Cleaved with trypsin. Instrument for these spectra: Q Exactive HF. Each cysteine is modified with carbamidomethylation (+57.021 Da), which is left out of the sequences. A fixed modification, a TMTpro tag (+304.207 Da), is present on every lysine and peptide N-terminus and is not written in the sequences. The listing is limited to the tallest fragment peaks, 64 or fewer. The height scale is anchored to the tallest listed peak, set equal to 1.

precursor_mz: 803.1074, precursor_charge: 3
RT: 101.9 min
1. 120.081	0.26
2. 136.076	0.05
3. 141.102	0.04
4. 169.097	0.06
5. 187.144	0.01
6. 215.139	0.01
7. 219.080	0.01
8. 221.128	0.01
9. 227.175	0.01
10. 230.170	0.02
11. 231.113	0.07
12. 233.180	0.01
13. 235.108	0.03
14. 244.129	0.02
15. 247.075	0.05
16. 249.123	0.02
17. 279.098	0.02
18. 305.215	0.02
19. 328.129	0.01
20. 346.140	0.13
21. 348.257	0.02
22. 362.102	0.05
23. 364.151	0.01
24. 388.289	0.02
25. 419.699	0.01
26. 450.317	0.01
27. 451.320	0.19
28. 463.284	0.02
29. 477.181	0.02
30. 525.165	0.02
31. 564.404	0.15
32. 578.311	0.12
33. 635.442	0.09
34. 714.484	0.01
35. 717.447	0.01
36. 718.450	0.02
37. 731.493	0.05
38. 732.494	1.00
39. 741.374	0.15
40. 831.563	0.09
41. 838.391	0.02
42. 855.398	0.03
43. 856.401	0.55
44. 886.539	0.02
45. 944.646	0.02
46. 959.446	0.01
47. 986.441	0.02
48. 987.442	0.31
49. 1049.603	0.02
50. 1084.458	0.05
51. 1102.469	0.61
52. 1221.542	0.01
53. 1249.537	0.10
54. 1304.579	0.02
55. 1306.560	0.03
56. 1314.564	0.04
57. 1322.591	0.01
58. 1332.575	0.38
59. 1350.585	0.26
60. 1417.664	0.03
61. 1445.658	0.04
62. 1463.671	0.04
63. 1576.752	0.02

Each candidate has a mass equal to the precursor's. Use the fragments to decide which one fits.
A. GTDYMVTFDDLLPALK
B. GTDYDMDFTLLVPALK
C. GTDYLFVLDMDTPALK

The answer is GTDYDMDFTLLVPALK, option B. Matching b and y ions: 7 for A, 16 for B and 7 for C.

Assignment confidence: confident, 99%
Fragment matches: 120.081 = imm(F), 136.076 = imm(Y), 141.102 = internal PA-CO, 169.097 = internal PA, 187.144 = internal TL-CO, 215.139 = internal TL, 219.080 = internal DM-CO, 221.128 = internal FT-CO, 227.175 = internal LL, 231.113 = internal FT-H2O, 247.075 = internal DM, 249.123 = internal FT, 279.098 = internal DY, 305.215 = cleaved tag, 346.140 = internal DFT-H2O, 362.102 = internal DMD, 364.151 = internal DFT, 451.320 = y1, 463.284 = b2, 525.165 = internal DYDM, 564.404 = y2, 578.311 = b3, 635.442 = y3, 714.484 = y4-H2O, 732.494 = y4, 741.374 = b4, 831.563 = y5, 838.391 = b5-H2O, 856.401 = b5, 944.646 = y6, 959.446 = a6, 987.442 = b6, 1084.458 = b7-H2O, 1102.469 = b7, 1221.542 = a8, 1249.537 = b8, 1322.591 = a9, 1332.575 = b9-H2O, 1350.585 = b9, 1445.658 = b10-H2O, 1463.671 = b10, 1576.752 = b11